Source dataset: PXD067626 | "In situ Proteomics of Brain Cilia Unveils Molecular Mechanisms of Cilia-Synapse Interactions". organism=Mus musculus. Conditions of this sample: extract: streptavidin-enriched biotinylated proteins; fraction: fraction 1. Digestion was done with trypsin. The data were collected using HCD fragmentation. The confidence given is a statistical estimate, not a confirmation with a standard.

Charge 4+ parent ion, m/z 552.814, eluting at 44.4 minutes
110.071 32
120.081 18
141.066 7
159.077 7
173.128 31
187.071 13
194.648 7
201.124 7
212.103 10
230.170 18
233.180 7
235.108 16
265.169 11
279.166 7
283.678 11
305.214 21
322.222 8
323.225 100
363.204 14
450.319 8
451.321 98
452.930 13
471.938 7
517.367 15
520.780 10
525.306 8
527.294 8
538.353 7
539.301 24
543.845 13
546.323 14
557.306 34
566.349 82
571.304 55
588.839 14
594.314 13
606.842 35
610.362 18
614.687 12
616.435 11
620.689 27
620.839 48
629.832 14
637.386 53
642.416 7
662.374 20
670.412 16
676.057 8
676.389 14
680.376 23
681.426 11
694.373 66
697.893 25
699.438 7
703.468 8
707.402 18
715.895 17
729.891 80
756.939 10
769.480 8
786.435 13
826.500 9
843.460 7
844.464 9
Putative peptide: (tmtpro)-SLGTM(ox)PPHVFAIADK(tmtpro)
Posterior probability: 0.50
Next best: (tmtpro)-SLGTMPP(ox)HVFAIADK(tmtpro) [0.20]; (tmtpro)-SLGTMP(ox)PHVFAIADK(tmtpro) [0.20]; (tmtpro)-SLGTMPPH(ox)VFAIADK(tmtpro) [0.10]
The site of the modification is ambiguous.
Taxon: Mus musculus | Observed mass: 2207.227 Da
Annotated peaks for the leading candidate:
y1	451.321
y2	566.349
y2++	283.678
y3	637.386
b8++	571.304
b9++	620.839
b10++	694.373
b11++	729.891
b12++	786.435
y13-H2O++	843.460
int GT-H2O	141.066
int GT	159.077
int AD	187.071
immonium H	110.071
immonium F	120.081
cleaved tag	305.214